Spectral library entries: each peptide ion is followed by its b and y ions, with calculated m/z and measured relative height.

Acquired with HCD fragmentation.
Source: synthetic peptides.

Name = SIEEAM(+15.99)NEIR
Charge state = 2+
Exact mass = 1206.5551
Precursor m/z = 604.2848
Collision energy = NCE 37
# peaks
201.12 Th, 999 = b2
175.12 Th, 823 = y1
1007.45 Th, 638 = y8
531.29 Th, 527 = y4
878.40 Th, 464 = y7
749.36 Th, 454 = y6
288.20 Th, 435 = y2
678.32 Th, 251 = y5
417.25 Th, 202 = y3
330.17 Th, 131 = b3
459.21 Th, 62 = b4
375.18 Th, 40 = y6++
504.23 Th, 35 = y8++

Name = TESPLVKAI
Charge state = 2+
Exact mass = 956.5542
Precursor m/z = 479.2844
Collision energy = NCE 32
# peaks
231.10 Th, 999 = b2
331.23 Th, 453 = y3
320.72 Th, 448 = y6++
640.44 Th, 341 = y6
727.47 Th, 288 = y7
430.30 Th, 228 = y4
318.13 Th, 172 = b3
543.39 Th, 134 = y5
132.10 Th, 126 = y1
364.24 Th, 97 = y7++
203.14 Th, 78 = y2
528.27 Th, 32 = b5
826.47 Th, 28 = b8
627.33 Th, 22 = b6
856.51 Th, 13 = y8
272.20 Th, 11 = y5++
415.18 Th, 10 = b4

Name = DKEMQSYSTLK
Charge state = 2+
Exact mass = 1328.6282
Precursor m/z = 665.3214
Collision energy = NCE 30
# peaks
1086.51 Th, 999 = y9
957.47 Th, 893 = y8
698.37 Th, 492 = y6
373.17 Th, 434 = b3
244.13 Th, 413 = b2
607.81 Th, 389 = y10++
826.43 Th, 336 = y7
147.11 Th, 316 = y1
448.28 Th, 271 = y4
611.34 Th, 188 = y5
260.20 Th, 165 = y2
361.24 Th, 131 = y3
504.21 Th, 131 = b4
1070.45 Th, 92 = b9
882.37 Th, 70 = b7
1183.53 Th, 69 = b10
632.27 Th, 66 = b5
719.30 Th, 45 = b6
969.40 Th, 41 = b8
485.20 Th, 23 = b8++
441.69 Th, 14 = b7++

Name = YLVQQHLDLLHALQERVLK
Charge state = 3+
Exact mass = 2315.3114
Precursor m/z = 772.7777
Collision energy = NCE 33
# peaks
277.15 Th, 999 = b2
772.93 Th, 866 = b13++
1020.59 Th, 797 = y17++
956.59 Th, 719 = y8
1093.65 Th, 599 = y9
885.55 Th, 574 = y7
147.11 Th, 545 = y1
843.00 Th, 464 = y14++
907.03 Th, 430 = y15++
774.47 Th, 325 = y13++
1223.68 Th, 319 = b10
971.06 Th, 287 = y16++
547.33 Th, 274 = y9++
1110.59 Th, 216 = b9
1206.73 Th, 194 = y10
260.20 Th, 190 = y2
644.41 Th, 179 = y5
716.39 Th, 151 = b12++

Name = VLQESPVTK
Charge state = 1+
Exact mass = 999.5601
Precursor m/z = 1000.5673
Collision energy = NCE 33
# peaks
444.28 Th, 999 = y4
531.31 Th, 375 = y5
248.16 Th, 317 = y2
341.22 Th, 139 = b3
660.36 Th, 126 = y6
788.41 Th, 106 = y7
557.29 Th, 99 = b5
470.26 Th, 84 = b4
654.35 Th, 79 = b6
901.50 Th, 59 = y8
753.41 Th, 54 = b7
347.23 Th, 48 = y3
213.16 Th, 36 = b2

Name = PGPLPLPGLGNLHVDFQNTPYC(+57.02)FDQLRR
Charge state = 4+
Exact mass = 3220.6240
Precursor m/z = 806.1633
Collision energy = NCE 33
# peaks
883.10 Th, 999 = y22+++
155.08 Th, 467 = b2
365.22 Th, 336 = b4
252.13 Th, 276 = b3
1324.15 Th, 182 = y22++
175.12 Th, 173 = y1
979.96 Th, 167 = y15++
930.43 Th, 158 = y14++
1048.49 Th, 148 = y16++
872.91 Th, 143 = y13++
286.68 Th, 129 = y4++
953.14 Th, 84 = y24+++
575.36 Th, 80 = b6
1190.57 Th, 77 = y19++
572.36 Th, 69 = y4
627.81 Th, 64 = y9++
632.36 Th, 55 = b13++
462.27 Th, 54 = b5
1126.66 Th, 50 = b12
735.35 Th, 48 = y11++
678.33 Th, 47 = y10++
920.79 Th, 45 = y23+++
794.05 Th, 40 = y19+++

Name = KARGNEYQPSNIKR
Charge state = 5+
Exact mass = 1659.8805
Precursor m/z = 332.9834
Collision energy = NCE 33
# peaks
617.37 Th, 999 = y5
357.72 Th, 865 = y6++
175.12 Th, 850 = y1
328.68 Th, 461 = b6++
530.34 Th, 372 = y4
303.21 Th, 357 = y2
410.21 Th, 270 = b7++
309.19 Th, 260 = y5++
416.30 Th, 254 = y3
656.35 Th, 243 = b6
264.16 Th, 215 = b5++
527.30 Th, 140 = b5
238.81 Th, 87 = y6+++
265.67 Th, 49 = y4++
200.14 Th, 43 = b2
208.65 Th, 21 = y3++

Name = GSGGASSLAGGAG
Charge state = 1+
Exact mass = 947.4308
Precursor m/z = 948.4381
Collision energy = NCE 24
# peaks
873.41 Th, 999 = b12
688.33 Th, 823 = b9
617.29 Th, 521 = b8
802.37 Th, 396 = b11
745.35 Th, 341 = b10
445.24 Th, 277 = y6
532.27 Th, 274 = y7
619.30 Th, 232 = y8
804.38 Th, 178 = y11
504.20 Th, 95 = b7
332.16 Th, 90 = y5
417.17 Th, 77 = b6
330.14 Th, 63 = b5
747.36 Th, 58 = y10
690.34 Th, 51 = y9
261.12 Th, 41 = y4
891.42 Th, 17 = y12
259.10 Th, 7 = b4
204.10 Th, 5 = y3

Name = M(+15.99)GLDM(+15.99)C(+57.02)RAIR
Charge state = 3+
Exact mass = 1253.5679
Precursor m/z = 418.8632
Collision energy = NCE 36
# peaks
175.12 Th, 999 = y1
338.19 Th, 339 = y5++
359.24 Th, 323 = y3
469.22 Th, 320 = y7++
411.71 Th, 227 = y6++
288.20 Th, 138 = y2
258.17 Th, 101 = y4++
205.06 Th, 101 = b2
525.76 Th, 51 = y8++
554.27 Th, 37 = y9++
318.15 Th, 30 = b3

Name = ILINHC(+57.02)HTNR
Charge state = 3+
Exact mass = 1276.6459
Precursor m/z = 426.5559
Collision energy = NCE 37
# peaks
687.30 Th, 999 = y5
527.27 Th, 617 = y4
412.68 Th, 400 = y6++
175.12 Th, 307 = y1
938.40 Th, 307 = y7
824.36 Th, 288 = y6
390.21 Th, 255 = y3
469.70 Th, 242 = y7++
227.18 Th, 159 = b2
526.25 Th, 87 = y8++
289.16 Th, 86 = y2
344.15 Th, 78 = y5++
582.79 Th, 47 = y9++
264.14 Th, 29 = y4++